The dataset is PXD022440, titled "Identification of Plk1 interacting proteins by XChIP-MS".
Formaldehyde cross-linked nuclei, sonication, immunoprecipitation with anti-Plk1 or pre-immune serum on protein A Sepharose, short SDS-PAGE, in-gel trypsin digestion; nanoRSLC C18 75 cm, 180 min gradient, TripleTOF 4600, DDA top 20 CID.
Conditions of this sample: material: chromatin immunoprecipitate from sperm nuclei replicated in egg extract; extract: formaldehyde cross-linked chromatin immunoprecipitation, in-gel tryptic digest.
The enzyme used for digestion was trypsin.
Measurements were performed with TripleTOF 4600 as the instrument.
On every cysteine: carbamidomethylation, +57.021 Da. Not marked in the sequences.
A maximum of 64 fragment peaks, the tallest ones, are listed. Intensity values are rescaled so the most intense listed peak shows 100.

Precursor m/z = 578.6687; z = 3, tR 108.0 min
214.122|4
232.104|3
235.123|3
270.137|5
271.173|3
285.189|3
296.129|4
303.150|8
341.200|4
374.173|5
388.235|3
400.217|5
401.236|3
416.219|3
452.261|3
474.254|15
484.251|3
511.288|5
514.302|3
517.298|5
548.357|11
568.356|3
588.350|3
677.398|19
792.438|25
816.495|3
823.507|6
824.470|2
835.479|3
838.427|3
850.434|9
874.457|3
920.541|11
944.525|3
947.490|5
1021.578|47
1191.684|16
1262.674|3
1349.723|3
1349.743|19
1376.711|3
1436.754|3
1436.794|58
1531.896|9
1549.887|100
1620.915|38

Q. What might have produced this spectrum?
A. IAISSAGITKDEFLLR - very high

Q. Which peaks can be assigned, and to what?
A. 548.357 -> y4, 677.398 -> y5, 792.438 -> y6, 920.541 -> y7, 1021.578 -> y8, 511.288 -> y8^2+, 1191.684 -> y10, 1349.743 -> y12, 1436.794 -> y13, 1549.887 -> y14, 517.298 -> y14^3+, 1620.915 -> y15, 271.173 -> y2-17, 452.261 -> y7-17^2+